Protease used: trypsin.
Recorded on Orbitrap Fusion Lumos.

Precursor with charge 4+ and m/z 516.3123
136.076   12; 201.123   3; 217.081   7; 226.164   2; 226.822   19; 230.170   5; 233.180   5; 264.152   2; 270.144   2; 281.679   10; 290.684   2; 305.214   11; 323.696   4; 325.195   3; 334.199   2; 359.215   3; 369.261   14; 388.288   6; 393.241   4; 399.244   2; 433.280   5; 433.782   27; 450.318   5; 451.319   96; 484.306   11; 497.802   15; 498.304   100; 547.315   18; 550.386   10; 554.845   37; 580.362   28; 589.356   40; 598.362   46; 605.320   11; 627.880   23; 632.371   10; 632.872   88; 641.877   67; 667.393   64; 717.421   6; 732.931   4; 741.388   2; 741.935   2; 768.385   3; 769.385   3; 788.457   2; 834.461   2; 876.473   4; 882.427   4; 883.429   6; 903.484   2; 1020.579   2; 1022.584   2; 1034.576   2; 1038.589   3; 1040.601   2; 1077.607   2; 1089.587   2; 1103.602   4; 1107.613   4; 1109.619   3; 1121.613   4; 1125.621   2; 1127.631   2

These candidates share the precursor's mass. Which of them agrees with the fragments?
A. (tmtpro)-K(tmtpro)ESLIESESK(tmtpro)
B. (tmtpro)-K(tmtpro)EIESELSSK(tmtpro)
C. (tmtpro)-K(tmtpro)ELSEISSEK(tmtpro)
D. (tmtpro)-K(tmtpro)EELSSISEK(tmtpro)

Answer: D, (tmtpro)-K(tmtpro)EELSSISEK(tmtpro).

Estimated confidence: high
Peak labels: b3^2 (498.30) | y1 (451.32) | b6-H2O^2 (632.87) | b6^2 (641.88) | y3 (667.39) | b5^2 (598.36) | b5-H2O^2 (589.36) | b4^2 (554.85) | y2 (580.36) | b2^2 (433.78) | b1^2 (369.26) | tag ion (305.21) | y2-H2O^2 (281.68) | internal-SE (217.08) | b8-H2O^2 (732.93) | y3-H2O^2 (325.20) | internal-LS (201.12) | y1^2 (226.16) | y3^2 (334.20) | b8^2 (741.94) | y2^2 (290.68)